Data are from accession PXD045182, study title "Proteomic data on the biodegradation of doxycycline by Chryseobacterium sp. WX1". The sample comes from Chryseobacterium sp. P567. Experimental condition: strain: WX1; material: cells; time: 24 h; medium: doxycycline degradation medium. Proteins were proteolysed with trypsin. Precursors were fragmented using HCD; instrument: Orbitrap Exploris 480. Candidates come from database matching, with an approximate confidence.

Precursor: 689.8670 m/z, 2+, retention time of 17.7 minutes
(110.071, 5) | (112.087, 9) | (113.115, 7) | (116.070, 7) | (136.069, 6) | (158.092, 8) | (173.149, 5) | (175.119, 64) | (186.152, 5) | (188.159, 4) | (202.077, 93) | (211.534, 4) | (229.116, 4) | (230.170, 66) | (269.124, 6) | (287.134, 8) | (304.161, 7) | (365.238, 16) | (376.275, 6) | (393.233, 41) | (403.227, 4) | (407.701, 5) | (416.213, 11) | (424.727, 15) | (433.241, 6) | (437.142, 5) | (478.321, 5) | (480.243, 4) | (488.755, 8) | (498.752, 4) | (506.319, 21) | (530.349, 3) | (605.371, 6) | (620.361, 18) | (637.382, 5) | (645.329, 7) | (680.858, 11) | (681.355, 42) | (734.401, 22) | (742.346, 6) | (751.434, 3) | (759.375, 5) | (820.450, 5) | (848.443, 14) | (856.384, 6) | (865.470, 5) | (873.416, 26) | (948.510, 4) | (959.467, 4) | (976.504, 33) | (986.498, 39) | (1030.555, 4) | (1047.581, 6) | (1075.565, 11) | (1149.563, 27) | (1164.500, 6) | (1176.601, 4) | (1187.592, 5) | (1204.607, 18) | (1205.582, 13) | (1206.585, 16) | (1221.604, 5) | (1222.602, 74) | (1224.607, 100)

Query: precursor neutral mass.
The neutral mass is 1377.719 Da, from (m/z − 1.00728) × 2.

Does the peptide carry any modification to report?
Yes. Mods: a TMT 6/10/11-plex tag on the N-terminus.

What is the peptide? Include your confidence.
[TMT6plex]-YLNNNQVER
Confidence: 99%

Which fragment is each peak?
y1 (175.12), y2 (304.16), y3 (403.23), y5 (645.33), y6 (759.38), y7 (873.42), y8 (986.50), b1 (393.23), b2 (506.32), b3 (620.36), b4 (734.40), b5 (848.44), b6 (976.50), b7 (1075.57), b8 (1204.61), y1-NH3 (158.09), y2-NH3 (287.13), y6-NH3 (742.35), y7-NH3 (856.38), b6-NH3 (959.47), b8-NH3 (1187.59), a1 (365.24), a2 (478.32), a5 (820.45), a6 (948.51), a7 (1047.58), prec-H2O++ (680.86), prec-NH3++ (681.36), internal VE (229.12), imm. R-NH3 (112.09), cleaved tag (230.17)

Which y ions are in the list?
y1, y2, y3, y5, y6, y7 and y8.

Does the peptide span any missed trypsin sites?
There are none.

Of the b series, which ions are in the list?
b1, b2, b3, b4, b5, b6, b7 and b8.

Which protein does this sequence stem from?
TonB-dependent receptor (EU348_07110, A0A411DKR3, Chryseobacterium indologenes), residues 322 to 330.